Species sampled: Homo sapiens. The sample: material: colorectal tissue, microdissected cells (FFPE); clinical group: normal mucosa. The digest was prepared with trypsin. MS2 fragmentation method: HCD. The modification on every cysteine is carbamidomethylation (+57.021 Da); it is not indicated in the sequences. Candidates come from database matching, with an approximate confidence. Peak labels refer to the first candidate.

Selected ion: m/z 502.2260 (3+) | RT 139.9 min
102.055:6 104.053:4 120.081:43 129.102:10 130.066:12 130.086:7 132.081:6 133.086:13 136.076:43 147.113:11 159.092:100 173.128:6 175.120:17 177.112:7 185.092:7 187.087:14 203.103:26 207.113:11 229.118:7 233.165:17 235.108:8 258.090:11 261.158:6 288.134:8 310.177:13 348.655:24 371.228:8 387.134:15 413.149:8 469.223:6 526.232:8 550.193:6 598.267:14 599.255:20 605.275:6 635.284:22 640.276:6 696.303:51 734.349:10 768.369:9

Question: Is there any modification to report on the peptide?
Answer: No, none.

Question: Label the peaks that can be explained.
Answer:
* 147.113 = y_1 +K
* 310.177 = y_2 +Y
* 599.255 = y_4 +CE
* 696.303 = y_5 +P
* 348.655 = y_5++
* 235.108 = b_2 +YA
* 129.102 = y_1-H2O
* 130.086 = y_1-NH3
* 605.275 = b_5-H2O
* 207.113 = a_2
* 185.092 = internal TT-H2O
* 203.103 = internal TT
* 258.090 = internal PC
* 288.134 = internal WT
* 387.134 = internal PCE
* 102.055 = immonium E
* 136.076 = immonium Y
* 159.092 = immonium W

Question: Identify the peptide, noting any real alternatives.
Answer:
1) YAWTTWPCEYK	99%

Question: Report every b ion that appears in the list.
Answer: b2.